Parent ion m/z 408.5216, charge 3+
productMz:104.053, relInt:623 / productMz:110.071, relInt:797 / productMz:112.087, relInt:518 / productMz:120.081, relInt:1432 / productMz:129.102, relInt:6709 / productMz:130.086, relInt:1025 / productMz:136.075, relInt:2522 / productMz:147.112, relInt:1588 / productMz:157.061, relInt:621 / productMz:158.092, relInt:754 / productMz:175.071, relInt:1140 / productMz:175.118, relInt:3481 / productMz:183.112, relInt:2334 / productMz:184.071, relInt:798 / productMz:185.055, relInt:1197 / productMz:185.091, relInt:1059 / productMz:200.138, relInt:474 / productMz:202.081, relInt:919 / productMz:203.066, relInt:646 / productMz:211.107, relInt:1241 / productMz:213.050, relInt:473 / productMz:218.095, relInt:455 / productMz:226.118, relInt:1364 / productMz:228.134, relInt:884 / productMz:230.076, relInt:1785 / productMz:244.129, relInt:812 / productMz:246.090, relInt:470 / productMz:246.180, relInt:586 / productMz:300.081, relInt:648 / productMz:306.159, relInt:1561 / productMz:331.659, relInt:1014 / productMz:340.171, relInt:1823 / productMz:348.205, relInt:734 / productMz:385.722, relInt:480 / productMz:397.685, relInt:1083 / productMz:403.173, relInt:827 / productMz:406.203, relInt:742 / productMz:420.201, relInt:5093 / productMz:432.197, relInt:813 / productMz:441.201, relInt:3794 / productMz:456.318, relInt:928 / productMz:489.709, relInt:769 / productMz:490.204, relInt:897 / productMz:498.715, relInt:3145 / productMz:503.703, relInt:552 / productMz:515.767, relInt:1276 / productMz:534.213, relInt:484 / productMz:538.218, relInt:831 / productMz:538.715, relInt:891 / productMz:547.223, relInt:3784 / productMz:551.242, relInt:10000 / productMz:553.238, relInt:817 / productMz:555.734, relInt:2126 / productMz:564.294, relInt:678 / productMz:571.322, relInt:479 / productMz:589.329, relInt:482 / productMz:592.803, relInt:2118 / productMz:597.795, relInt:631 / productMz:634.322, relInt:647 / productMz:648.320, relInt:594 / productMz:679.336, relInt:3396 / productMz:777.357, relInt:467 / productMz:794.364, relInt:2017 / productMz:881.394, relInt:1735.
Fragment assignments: 175.118 y1 | 306.159 y2 | 420.201 y3 | 551.242 y4 | 679.336 y5 | 340.171 y5++ | 794.364 y6 | 397.685 y6++ | 881.394 y7 | 441.201 y7++ | 498.715 y8++ | 555.734 y9++ | 228.134 b2 | 158.092 y1-NH3 | 403.173 y3-NH3 | 534.213 y4-NH3 | 331.659 y5-NH3++ | 432.197 y7-H2O++ | 489.709 y8-H2O++ | 490.204 y8-NH3++ | 547.223 y9-NH3++ | 211.107 b2-NH3 | 200.138 a2 | 175.071 internal DS-CO | 185.055 internal DS-H2O | 202.081 internal ND-CO | 203.066 internal DS | 218.095 internal MN-CO | 230.076 internal ND | 244.129 internal DK | 246.090 internal MN | 104.053 M immonium | 112.087 R-NH3 immonium
Rank 1: LNDSDKMNMR
Probability: 0.99
Alternatives: -
Chemical formula: C47H82N16O18S2 | Error: -0.4 ppm | Share of listed intensity explained: 63% | Bond coverage: 9 of 9 | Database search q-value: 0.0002 | Neutral mass: 1222.543 Da | Residues whose order the peaks leave open: none

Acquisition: Protease for the digest: trypsin. The mass spectrometer was Q Exactive HF.